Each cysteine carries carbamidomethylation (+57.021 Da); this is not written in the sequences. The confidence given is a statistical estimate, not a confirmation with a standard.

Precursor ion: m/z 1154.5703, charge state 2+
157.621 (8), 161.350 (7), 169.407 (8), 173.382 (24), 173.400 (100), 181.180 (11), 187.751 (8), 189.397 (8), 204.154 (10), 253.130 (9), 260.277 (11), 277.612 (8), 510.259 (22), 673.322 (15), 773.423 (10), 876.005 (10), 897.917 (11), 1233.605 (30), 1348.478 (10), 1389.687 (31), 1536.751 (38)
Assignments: 1233.605 -> y11 | 1389.687 -> y13 | 1536.751 -> y14 | 510.259 -> b5 | 673.322 -> b6
Leading candidate: [Gln->pyro-Glu]-QLLGDYVFGVDEDTLESVVAR (0.90)
Mods: cyclisation to pyroglutamate on the N-terminus; Elemental formula: C103H158N24O36; Mass error: -0.4 ppm; Bond coverage: 5 of 20; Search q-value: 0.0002; Protein match: CinA-like protein (cinA, A0A0D8FVT7); Measured neutral mass: 2307.126 Da; Stretches of unproven order: Q1-D5, G9-V10, D11-R21

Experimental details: Species sampled: Ferrimicrobium acidiphilum DSM 19497. Experimental condition: run type: fraction series; strain: DSM 19497; material: cells; fraction: basic reverse phase fraction 11. The proteins had been digested by trypsin. The fragmentation method was HCD, and the measurements were made on Orbitrap Fusion.